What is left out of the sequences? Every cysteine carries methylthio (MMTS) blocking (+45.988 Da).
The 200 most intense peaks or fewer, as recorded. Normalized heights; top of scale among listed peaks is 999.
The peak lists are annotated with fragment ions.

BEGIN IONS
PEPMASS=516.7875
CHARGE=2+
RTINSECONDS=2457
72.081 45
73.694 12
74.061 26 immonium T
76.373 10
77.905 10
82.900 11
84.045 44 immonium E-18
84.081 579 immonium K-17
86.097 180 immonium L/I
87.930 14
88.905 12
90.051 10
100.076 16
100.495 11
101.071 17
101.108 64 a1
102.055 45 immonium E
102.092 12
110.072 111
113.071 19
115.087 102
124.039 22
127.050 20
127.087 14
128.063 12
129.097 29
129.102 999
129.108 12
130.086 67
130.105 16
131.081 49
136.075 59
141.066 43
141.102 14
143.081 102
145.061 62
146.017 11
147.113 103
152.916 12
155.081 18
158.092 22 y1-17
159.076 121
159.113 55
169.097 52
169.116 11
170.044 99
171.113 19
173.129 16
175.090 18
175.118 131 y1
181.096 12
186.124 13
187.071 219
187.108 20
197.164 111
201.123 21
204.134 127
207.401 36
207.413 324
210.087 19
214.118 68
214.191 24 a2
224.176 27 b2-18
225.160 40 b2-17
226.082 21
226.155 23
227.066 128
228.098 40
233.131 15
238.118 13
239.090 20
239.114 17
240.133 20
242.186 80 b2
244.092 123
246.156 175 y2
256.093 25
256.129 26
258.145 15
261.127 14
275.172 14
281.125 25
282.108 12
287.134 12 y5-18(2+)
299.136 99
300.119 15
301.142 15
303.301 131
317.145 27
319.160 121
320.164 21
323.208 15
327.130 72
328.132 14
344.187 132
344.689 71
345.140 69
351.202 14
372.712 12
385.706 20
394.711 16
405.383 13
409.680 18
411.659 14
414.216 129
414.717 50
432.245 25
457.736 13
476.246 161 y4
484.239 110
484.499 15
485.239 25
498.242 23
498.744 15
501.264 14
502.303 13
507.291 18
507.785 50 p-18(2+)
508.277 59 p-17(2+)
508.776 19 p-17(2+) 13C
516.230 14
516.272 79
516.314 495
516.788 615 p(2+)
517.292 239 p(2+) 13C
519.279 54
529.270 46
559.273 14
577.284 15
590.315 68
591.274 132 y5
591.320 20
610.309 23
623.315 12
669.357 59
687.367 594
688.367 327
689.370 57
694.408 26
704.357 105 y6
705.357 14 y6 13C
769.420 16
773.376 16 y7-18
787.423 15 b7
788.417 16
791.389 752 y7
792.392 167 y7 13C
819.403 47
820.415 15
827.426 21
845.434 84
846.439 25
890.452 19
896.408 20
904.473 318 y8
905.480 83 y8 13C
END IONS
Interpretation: KLSLDTEAR
How sure: 99%
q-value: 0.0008
Protein: SAFB-like transcription modulator (Sltm, Q8CH25)

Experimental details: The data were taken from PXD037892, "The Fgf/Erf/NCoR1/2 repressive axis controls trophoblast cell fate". Sample species: Mus musculus. Conditions of this sample: strain: TSGFP trophoblast stem cell line; material: trophoblast stem cells; genotype: Tbl1x-3xFlag overexpression; treatment: PD0325901; dose: 3 µM; extract: anti-FLAG co-immunoprecipitation of nuclear extract, on-bead digest; method: Q Exactive HF. Protease used: trypsin. Which fragmentation method? HCD.